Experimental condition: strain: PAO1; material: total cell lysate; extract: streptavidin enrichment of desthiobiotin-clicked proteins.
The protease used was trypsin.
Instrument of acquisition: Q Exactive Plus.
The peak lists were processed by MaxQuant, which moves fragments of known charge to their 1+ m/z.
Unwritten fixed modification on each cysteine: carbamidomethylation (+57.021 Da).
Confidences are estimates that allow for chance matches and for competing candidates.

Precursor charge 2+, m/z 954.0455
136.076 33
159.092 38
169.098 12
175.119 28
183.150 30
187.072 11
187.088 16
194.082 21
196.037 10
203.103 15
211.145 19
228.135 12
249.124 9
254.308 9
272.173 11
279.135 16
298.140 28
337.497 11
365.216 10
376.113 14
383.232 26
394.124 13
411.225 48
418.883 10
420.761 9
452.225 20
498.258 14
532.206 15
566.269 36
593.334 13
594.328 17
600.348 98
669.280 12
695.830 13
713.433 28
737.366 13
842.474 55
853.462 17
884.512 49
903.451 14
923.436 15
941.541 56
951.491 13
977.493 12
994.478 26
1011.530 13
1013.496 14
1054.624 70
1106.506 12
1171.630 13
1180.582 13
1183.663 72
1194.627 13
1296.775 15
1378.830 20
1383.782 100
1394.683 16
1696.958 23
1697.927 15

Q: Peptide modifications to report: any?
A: The answer is no.

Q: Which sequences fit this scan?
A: LPAELSLELVEIPLNTR [99%]

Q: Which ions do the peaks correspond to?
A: {"y1 +R": 175.12, "y5": 600.35, "y6 +I": 713.43, "y7 +E": 842.47, "y8 +V": 941.54, "y9 +L": 1054.62, "y10 +E": 1183.66, "y12 +SL": 1383.78, "y15 +AEL": 1696.96, "b2 +LP": 211.15, "b4 +AE": 411.23, "b8": 853.46, "b6-H2O": 593.33, "a2": 183.15, "a4": 383.23, "int PA": 169.10, "int LN": 228.14, "int PAE": 298.14, "int PAELS": 498.26}

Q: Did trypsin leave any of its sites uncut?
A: Missed cleavages: none.

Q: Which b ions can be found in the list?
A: b2, b4 and b8.

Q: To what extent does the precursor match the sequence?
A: Calculated m/z: 954.0460; error: -0.6 ppm.